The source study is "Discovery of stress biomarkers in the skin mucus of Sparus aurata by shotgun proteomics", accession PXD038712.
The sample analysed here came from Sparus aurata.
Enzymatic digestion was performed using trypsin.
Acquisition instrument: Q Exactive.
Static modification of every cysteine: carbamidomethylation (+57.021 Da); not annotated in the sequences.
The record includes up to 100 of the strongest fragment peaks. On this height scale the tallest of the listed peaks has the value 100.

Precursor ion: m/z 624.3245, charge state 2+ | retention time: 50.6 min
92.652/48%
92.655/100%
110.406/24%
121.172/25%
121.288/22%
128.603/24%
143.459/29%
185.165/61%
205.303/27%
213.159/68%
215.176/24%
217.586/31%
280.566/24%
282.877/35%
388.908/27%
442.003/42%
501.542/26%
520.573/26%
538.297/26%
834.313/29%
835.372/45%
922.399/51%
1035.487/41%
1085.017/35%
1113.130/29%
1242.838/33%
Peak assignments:
  835.372 y7
  922.399 y8 +S
  1035.487 y9 +L
  213.159 b2 +VL
  185.165 a2
Candidate: VLLSGCNLSER, 90%
Calculated monoisotopic mass: 1246.6340 Da; Precursor mass error: +0.4 ppm; Bonds covered: 3 of 10; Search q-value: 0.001; Observed mass: 1246.634 Da